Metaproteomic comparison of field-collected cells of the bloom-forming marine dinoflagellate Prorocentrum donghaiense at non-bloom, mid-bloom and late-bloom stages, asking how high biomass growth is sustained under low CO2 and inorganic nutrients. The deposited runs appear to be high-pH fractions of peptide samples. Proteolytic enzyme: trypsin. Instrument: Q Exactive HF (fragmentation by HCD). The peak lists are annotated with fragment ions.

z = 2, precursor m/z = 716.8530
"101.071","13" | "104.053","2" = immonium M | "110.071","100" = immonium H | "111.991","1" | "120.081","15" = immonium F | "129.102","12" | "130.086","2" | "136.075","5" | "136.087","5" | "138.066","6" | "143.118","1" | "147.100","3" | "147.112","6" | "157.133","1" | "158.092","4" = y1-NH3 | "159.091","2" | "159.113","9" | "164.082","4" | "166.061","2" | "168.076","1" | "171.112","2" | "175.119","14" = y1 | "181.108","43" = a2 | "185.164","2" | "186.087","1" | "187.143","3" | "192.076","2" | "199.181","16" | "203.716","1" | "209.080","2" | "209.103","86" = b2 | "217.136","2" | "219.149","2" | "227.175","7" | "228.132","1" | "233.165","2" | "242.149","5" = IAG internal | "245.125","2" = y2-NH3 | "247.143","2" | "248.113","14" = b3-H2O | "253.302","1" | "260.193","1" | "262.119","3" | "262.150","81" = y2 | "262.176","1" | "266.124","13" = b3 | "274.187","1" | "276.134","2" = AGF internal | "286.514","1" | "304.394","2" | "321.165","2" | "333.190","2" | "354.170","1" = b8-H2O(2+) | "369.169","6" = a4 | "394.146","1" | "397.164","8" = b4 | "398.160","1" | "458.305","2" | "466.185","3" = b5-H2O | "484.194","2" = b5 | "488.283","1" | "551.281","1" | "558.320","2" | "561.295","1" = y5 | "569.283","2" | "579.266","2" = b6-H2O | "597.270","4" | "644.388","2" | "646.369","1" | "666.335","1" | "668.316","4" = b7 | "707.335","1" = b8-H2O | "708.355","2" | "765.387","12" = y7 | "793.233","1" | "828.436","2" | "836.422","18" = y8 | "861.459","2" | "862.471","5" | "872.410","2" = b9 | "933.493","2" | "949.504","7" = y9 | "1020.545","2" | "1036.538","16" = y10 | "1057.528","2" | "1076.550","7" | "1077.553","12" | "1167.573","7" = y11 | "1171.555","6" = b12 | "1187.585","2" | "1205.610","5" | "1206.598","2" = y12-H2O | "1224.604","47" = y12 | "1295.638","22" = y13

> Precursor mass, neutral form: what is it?
First m/z − 1.00728, then × 2: 1431.691 Da.

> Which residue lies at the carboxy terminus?
Arginine (R).

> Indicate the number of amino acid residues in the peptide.
Its length is 14 residues.

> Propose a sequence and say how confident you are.
HAGMSIAGFLADSR (99%)

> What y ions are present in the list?
y1, y2, y5, y7, y8, y9, y10, y11, y12 and y13.

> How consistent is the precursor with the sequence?
Calculated m/z 716.8537 implies an error of -1.0 ppm.